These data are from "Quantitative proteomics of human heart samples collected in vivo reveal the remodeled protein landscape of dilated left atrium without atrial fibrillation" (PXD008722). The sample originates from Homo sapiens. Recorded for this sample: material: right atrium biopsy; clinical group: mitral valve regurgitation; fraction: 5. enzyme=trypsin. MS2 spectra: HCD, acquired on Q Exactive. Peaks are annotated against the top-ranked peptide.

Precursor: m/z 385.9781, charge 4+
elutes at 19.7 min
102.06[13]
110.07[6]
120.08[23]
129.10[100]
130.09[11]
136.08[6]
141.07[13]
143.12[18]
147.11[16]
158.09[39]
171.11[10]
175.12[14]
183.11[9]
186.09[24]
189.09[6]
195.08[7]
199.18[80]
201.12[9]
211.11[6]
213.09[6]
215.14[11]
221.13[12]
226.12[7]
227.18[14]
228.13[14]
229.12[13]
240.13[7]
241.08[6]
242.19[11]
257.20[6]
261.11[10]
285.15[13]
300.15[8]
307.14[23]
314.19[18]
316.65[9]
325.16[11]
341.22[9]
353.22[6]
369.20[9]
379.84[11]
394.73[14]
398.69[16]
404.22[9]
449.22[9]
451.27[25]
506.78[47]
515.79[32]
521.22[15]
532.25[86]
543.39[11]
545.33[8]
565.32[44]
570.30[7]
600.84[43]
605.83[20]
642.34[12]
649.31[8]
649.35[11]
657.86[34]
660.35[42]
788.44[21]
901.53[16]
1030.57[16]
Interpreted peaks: y1 +K at 147.11 | y2 +C[+57.0215] at 307.14 | y4 +PQ at 532.25 | y5 +K at 660.35 | y6 +K at 788.44 | y6++ at 394.73 | y7 +L at 901.53 | y7++ at 451.27 | y8 +E at 1030.57 | y8++ at 515.79 | y9++ +V at 565.32 | y10++ +A at 600.84 | y11++ +N at 657.86 | b2 +LI at 227.18 | b3 +N at 341.22 | y1-H2O at 129.10 | y1-NH3 at 130.09 | y8-H2O++ at 506.78 | y11-NH3++ at 649.35 | b10-NH3++ at 545.33 | a2 at 199.18 | int AV-CO at 143.12 | int NA-CO at 158.09 | int AV at 171.11 | int NA at 186.09 | int VE-CO at 201.12 | int VE-H2O at 211.11 | int PQ at 226.12 | int IN at 228.13 | int VE at 229.12 | int LK at 242.19 | int KK at 257.20 | int NAV at 285.15 | int AVE at 300.15 | imm E at 102.06
Top hit: LINAVELKKPQC[+57.0215]K [confident, 99%]
Modified residues: carbamidomethylation on C12 | Formula: C68H121N19O19S | Intensity explained: 74% | Bonds covered: 10 of 12 | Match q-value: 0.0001 | From protein: Methionine--tRNA ligase, cytoplasmic (MARS1, P56192) | Location: 424-436 | Organism: Homo sapiens | Stretches of unproven order: P10-Q11